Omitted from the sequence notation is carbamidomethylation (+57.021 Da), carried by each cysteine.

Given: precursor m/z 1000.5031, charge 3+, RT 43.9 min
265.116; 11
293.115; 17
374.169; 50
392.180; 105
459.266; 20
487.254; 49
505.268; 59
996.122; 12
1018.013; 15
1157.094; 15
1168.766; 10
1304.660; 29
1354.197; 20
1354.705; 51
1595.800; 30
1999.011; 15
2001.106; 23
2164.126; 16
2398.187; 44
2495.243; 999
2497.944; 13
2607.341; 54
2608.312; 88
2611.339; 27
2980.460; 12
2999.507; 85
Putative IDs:
#1 EYVLPSFEVIVEPTEKFYYIYNEK (confidence 90%)
Modified residues: none
Formula: C145H207N27O42
Monoisotopic mass: 2998.4892 Da
Intensity explained: 88%
Bonds covered: 6 of 23
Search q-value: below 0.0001
Protein: Complement C3 (C3, P01024)
Taxon: Homo sapiens
Peak annotations:
265.116: a(2)+
293.115: b(2)+
374.169: b(3)-H2O+
392.180: b(3)+
487.254: b(4)-H2O+
505.268: b(4)+
1018.013: y(16)++
1304.660: y(21)++
1354.197: y(22)++
1354.705: y(22)++ iso1
2164.126: y(17)+
2398.187: y(19)+
2495.243: y(20)+
2608.312: y(21)+
2999.507: parent+

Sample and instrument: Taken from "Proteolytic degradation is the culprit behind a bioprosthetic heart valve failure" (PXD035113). The sample was prepared from Homo sapiens. The protease used was trypsin. Data acquired on maXis.